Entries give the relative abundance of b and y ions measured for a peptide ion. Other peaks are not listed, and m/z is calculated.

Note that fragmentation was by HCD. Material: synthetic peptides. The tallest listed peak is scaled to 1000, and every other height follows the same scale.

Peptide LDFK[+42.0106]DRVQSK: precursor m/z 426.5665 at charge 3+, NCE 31
productMz: 582.804 | intensity: 1000 | annotation: y9 2+
productMz: 525.291 | intensity: 840 | annotation: y8 2+
productMz: 902.505 | intensity: 370 | annotation: y7
productMz: 234.145 | intensity: 310 | annotation: y2
productMz: 732.400 | intensity: 310 | annotation: y6
productMz: 451.756 | intensity: 290 | annotation: y7 2+
productMz: 147.113 | intensity: 220 | annotation: y1
productMz: 617.373 | intensity: 150 | annotation: y5
productMz: 229.118 | intensity: 140 | annotation: b2
productMz: 366.704 | intensity: 30 | annotation: y6 2+
productMz: 362.203 | intensity: 20 | annotation: y3

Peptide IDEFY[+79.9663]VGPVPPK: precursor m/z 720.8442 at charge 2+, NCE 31
productMz: 341.218 | intensity: 1000 | annotation: y3
productMz: 936.459 | intensity: 210 | annotation: y8
productMz: 594.361 | intensity: 200 | annotation: y6
productMz: 229.118 | intensity: 180 | annotation: b2
productMz: 693.429 | intensity: 170 | annotation: y7
productMz: 244.166 | intensity: 160 | annotation: y2
productMz: 1083.527 | intensity: 160 | annotation: y9
productMz: 1327.597 | intensity: 130 | annotation: y11
productMz: 358.161 | intensity: 120 | annotation: b3
productMz: 748.259 | intensity: 70 | annotation: b5
productMz: 147.113 | intensity: 60 | annotation: y1
productMz: 542.267 | intensity: 40 | annotation: y9 2+
productMz: 505.229 | intensity: 30 | annotation: b4
productMz: 537.340 | intensity: 30 | annotation: y5
productMz: 847.327 | intensity: 30 | annotation: b6
productMz: 904.349 | intensity: 10 | annotation: b7
productMz: 1100.470 | intensity: 10 | annotation: b9
productMz: 1212.570 | intensity: 10 | annotation: y10

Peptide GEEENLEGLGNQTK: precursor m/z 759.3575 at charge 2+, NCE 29
productMz: 717.389 | intensity: 1000 | annotation: y7
productMz: 846.432 | intensity: 872 | annotation: y8
productMz: 547.283 | intensity: 571 | annotation: y5
productMz: 187.071 | intensity: 357 | annotation: b2
productMz: 1073.559 | intensity: 343 | annotation: y10
productMz: 959.516 | intensity: 314 | annotation: y9
productMz: 248.160 | intensity: 157 | annotation: y2
productMz: 1202.601 | intensity: 157 | annotation: y11
productMz: 316.114 | intensity: 143 | annotation: b3
productMz: 660.367 | intensity: 129 | annotation: y6
productMz: 672.284 | intensity: 129 | annotation: b6
productMz: 445.157 | intensity: 100 | annotation: b4
productMz: 490.262 | intensity: 86 | annotation: y4
productMz: 147.113 | intensity: 71 | annotation: y1
productMz: 1331.644 | intensity: 71 | annotation: y12
productMz: 359.198 | intensity: 29 | annotation: y7 2+
productMz: 376.219 | intensity: 29 | annotation: y3
productMz: 559.199 | intensity: 29 | annotation: b5
productMz: 801.326 | intensity: 29 | annotation: b7
productMz: 971.432 | intensity: 29 | annotation: b9

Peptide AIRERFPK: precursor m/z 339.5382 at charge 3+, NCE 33
productMz: 313.690 | intensity: 1000 | annotation: b5 2+
productMz: 387.224 | intensity: 100 | annotation: b6 2+
productMz: 147.113 | intensity: 90 | annotation: y1
productMz: 244.166 | intensity: 50 | annotation: y2
productMz: 341.230 | intensity: 40 | annotation: b3
productMz: 470.272 | intensity: 40 | annotation: b4
productMz: 473.285 | intensity: 40 | annotation: y7 2+
productMz: 185.128 | intensity: 30 | annotation: b2
productMz: 416.743 | intensity: 20 | annotation: y6 2+
productMz: 435.751 | intensity: 20 | annotation: b7 2+
productMz: 626.373 | intensity: 20 | annotation: b5
productMz: 676.378 | intensity: 20 | annotation: y5

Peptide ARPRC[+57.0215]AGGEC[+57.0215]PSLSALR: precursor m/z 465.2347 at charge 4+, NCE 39
productMz: 478.230 | intensity: 1000 | annotation: b9 2+
productMz: 446.272 | intensity: 750 | annotation: y4
productMz: 559.356 | intensity: 390 | annotation: y5
productMz: 558.245 | intensity: 370 | annotation: b10 2+
productMz: 175.119 | intensity: 360 | annotation: y1
productMz: 413.709 | intensity: 230 | annotation: b8 2+
productMz: 646.388 | intensity: 200 | annotation: y6
productMz: 359.240 | intensity: 140 | annotation: y3
productMz: 743.441 | intensity: 110 | annotation: y7
productMz: 288.203 | intensity: 70 | annotation: y2
productMz: 228.146 | intensity: 60 | annotation: b2
productMz: 385.198 | intensity: 50 | annotation: b7 2+
productMz: 650.288 | intensity: 50 | annotation: b12 2+
productMz: 241.153 | intensity: 20 | annotation: b4 2+
productMz: 321.169 | intensity: 20 | annotation: b5 2+
productMz: 356.687 | intensity: 20 | annotation: b6 2+
productMz: 596.298 | intensity: 20 | annotation: y16 3+
productMz: 606.772 | intensity: 20 | annotation: b11 2+
productMz: 955.453 | intensity: 20 | annotation: b9
productMz: 223.640 | intensity: 10 | annotation: y4 2+
productMz: 372.224 | intensity: 10 | annotation: y7 2+
productMz: 826.410 | intensity: 10 | annotation: b8

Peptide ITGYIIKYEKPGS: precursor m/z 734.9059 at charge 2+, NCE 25
productMz: 260.124 | intensity: 1000 | annotation: y3
productMz: 627.840 | intensity: 490 | annotation: y11 2+
productMz: 678.364 | intensity: 480 | annotation: y12 2+
productMz: 921.504 | intensity: 380 | annotation: y8
productMz: 435.224 | intensity: 370 | annotation: b4
productMz: 1209.688 | intensity: 370 | annotation: b10
productMz: 808.420 | intensity: 360 | annotation: y7
productMz: 680.325 | intensity: 340 | annotation: y6
productMz: 548.308 | intensity: 320 | annotation: b5
productMz: 1081.593 | intensity: 200 | annotation: b9
productMz: 215.139 | intensity: 170 | annotation: b2
productMz: 1034.588 | intensity: 160 | annotation: y9
productMz: 388.219 | intensity: 150 | annotation: y4
productMz: 1254.673 | intensity: 130 | annotation: y11
productMz: 661.392 | intensity: 120 | annotation: b6
productMz: 517.262 | intensity: 80 | annotation: y5
productMz: 653.874 | intensity: 80 | annotation: b11 2+
productMz: 952.550 | intensity: 80 | annotation: b8
productMz: 517.798 | intensity: 70 | annotation: y9 2+
productMz: 599.329 | intensity: 70 | annotation: y10 2+
productMz: 789.487 | intensity: 70 | annotation: b7
productMz: 682.385 | intensity: 50 | annotation: b12 2+
productMz: 272.160 | intensity: 40 | annotation: b3
productMz: 461.256 | intensity: 20 | annotation: y8 2+
productMz: 605.348 | intensity: 20 | annotation: b10 2+
productMz: 1197.651 | intensity: 20 | annotation: y10

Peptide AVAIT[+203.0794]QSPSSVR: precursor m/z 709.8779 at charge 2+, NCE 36
productMz: 242.150 | intensity: 1000 | annotation: b3
productMz: 632.336 | intensity: 740 | annotation: y6
productMz: 545.304 | intensity: 670 | annotation: y5
productMz: 171.113 | intensity: 660 | annotation: b2
productMz: 760.395 | intensity: 510 | annotation: y7
productMz: 175.119 | intensity: 370 | annotation: y1
productMz: 1064.522 | intensity: 160 | annotation: y8
productMz: 355.234 | intensity: 120 | annotation: b4
productMz: 274.187 | intensity: 100 | annotation: y2
productMz: 361.219 | intensity: 80 | annotation: y3
productMz: 1248.643 | intensity: 30 | annotation: y10
productMz: 448.251 | intensity: 20 | annotation: y4
productMz: 1177.606 | intensity: 20 | annotation: y9

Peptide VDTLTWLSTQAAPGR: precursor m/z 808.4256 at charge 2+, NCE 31
productMz: 787.406 | intensity: 1000 | annotation: y8
productMz: 900.490 | intensity: 850 | annotation: y9
productMz: 329.193 | intensity: 790 | annotation: y3
productMz: 1086.569 | intensity: 730 | annotation: y10
productMz: 1187.617 | intensity: 600 | annotation: y11
productMz: 316.150 | intensity: 300 | annotation: b3
productMz: 400.230 | intensity: 280 | annotation: y4
productMz: 700.374 | intensity: 250 | annotation: y7
productMz: 471.267 | intensity: 190 | annotation: y5
productMz: 599.326 | intensity: 140 | annotation: y6
productMz: 215.103 | intensity: 130 | annotation: b2
productMz: 175.119 | intensity: 110 | annotation: y1
productMz: 530.282 | intensity: 80 | annotation: b5
productMz: 429.234 | intensity: 50 | annotation: b4
productMz: 716.361 | intensity: 50 | annotation: b6
productMz: 1300.701 | intensity: 50 | annotation: y12
productMz: 829.445 | intensity: 40 | annotation: b7
productMz: 701.378 | intensity: 20 | annotation: y13 2+
productMz: 232.140 | intensity: 10 | annotation: y2
productMz: 1401.749 | intensity: 10 | annotation: y13

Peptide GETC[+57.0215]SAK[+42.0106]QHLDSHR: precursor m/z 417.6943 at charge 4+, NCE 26
productMz: 610.810 | intensity: 1000 | annotation: y10 2+
productMz: 531.776 | intensity: 590 | annotation: y8 2+
productMz: 567.294 | intensity: 420 | annotation: y9 2+
productMz: 187.071 | intensity: 390 | annotation: b2
productMz: 460.886 | intensity: 290 | annotation: y11 3+
productMz: 514.237 | intensity: 230 | annotation: y4
productMz: 200.109 | intensity: 220 | annotation: y3 2+
productMz: 407.543 | intensity: 220 | annotation: y10 3+
productMz: 764.380 | intensity: 180 | annotation: y6
productMz: 382.694 | intensity: 140 | annotation: y6 2+
productMz: 399.210 | intensity: 140 | annotation: y3
productMz: 627.321 | intensity: 140 | annotation: y5
productMz: 690.826 | intensity: 130 | annotation: y11 2+
productMz: 175.119 | intensity: 120 | annotation: y1
productMz: 446.723 | intensity: 120 | annotation: y7 2+
productMz: 378.532 | intensity: 90 | annotation: y9 3+
productMz: 494.569 | intensity: 90 | annotation: y12 3+
productMz: 288.119 | intensity: 50 | annotation: b3
productMz: 892.438 | intensity: 50 | annotation: y7
productMz: 354.853 | intensity: 40 | annotation: y8 3+
productMz: 156.593 | intensity: 20 | annotation: y2 2+

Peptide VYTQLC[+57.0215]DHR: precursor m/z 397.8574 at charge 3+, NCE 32
productMz: 312.178 | intensity: 1000 | annotation: y2
productMz: 700.320 | intensity: 610 | annotation: y5
productMz: 587.235 | intensity: 430 | annotation: y4
productMz: 175.119 | intensity: 250 | annotation: y1
productMz: 828.378 | intensity: 170 | annotation: y6
productMz: 427.205 | intensity: 110 | annotation: y3
productMz: 465.217 | intensity: 80 | annotation: y7 2+
productMz: 263.139 | intensity: 60 | annotation: b2
productMz: 929.426 | intensity: 60 | annotation: y7
productMz: 294.121 | intensity: 30 | annotation: y4 2+
productMz: 350.663 | intensity: 30 | annotation: y5 2+
productMz: 156.593 | intensity: 20 | annotation: y2 2+
productMz: 414.693 | intensity: 20 | annotation: y6 2+

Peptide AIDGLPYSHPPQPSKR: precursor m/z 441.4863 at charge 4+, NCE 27
productMz: 647.339 | intensity: 1000 | annotation: y11 2+
productMz: 431.895 | intensity: 750 | annotation: y11 3+
productMz: 809.463 | intensity: 190 | annotation: y7
productMz: 405.235 | intensity: 160 | annotation: y7 2+
productMz: 185.128 | intensity: 120 | annotation: b2
productMz: 598.812 | intensity: 110 | annotation: y10 2+
productMz: 517.281 | intensity: 70 | annotation: y9 2+
productMz: 487.299 | intensity: 60 | annotation: y4
productMz: 175.119 | intensity: 50 | annotation: y1
productMz: 712.410 | intensity: 40 | annotation: y6
productMz: 473.764 | intensity: 30 | annotation: y8 2+
productMz: 638.820 | intensity: 30 | annotation: b12 2+
productMz: 469.589 | intensity: 20 | annotation: y12 3+
productMz: 300.155 | intensity: 10 | annotation: b3
productMz: 357.177 | intensity: 10 | annotation: b4

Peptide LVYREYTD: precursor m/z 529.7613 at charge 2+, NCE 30
productMz: 846.363 | intensity: 1000 | annotation: y6
productMz: 824.430 | intensity: 200 | annotation: b6
productMz: 213.160 | intensity: 190 | annotation: b2
productMz: 945.431 | intensity: 190 | annotation: y7
productMz: 235.092 | intensity: 160 | annotation: y2
productMz: 134.045 | intensity: 100 | annotation: y1
productMz: 661.367 | intensity: 60 | annotation: b5
productMz: 683.299 | intensity: 60 | annotation: y5
productMz: 925.478 | intensity: 50 | annotation: b7
productMz: 532.324 | intensity: 30 | annotation: b4
productMz: 463.243 | intensity: 10 | annotation: b7 2+

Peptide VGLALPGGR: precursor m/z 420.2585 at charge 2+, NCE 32
productMz: 386.215 | intensity: 1000 | annotation: y4
productMz: 570.336 | intensity: 560 | annotation: y6
productMz: 740.441 | intensity: 390 | annotation: y8
productMz: 499.299 | intensity: 330 | annotation: y5
productMz: 270.181 | intensity: 190 | annotation: b3
productMz: 341.218 | intensity: 100 | annotation: b4
productMz: 683.420 | intensity: 100 | annotation: y7
productMz: 157.097 | intensity: 80 | annotation: b2
productMz: 193.611 | intensity: 60 | annotation: y4 2+
productMz: 175.119 | intensity: 50 | annotation: y1
productMz: 250.153 | intensity: 30 | annotation: y5 2+
productMz: 289.162 | intensity: 30 | annotation: y3

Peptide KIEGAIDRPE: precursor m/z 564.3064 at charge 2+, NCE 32
productMz: 401.214 | intensity: 1000 | annotation: y3
productMz: 886.427 | intensity: 880 | annotation: y8
productMz: 757.384 | intensity: 330 | annotation: y7
productMz: 999.511 | intensity: 330 | annotation: y9
productMz: 727.398 | intensity: 210 | annotation: b7
productMz: 242.186 | intensity: 80 | annotation: b2
productMz: 516.241 | intensity: 60 | annotation: y4
productMz: 629.325 | intensity: 60 | annotation: y5
productMz: 371.229 | intensity: 50 | annotation: b3
productMz: 499.287 | intensity: 40 | annotation: b5
productMz: 700.362 | intensity: 40 | annotation: y6
productMz: 612.372 | intensity: 30 | annotation: b6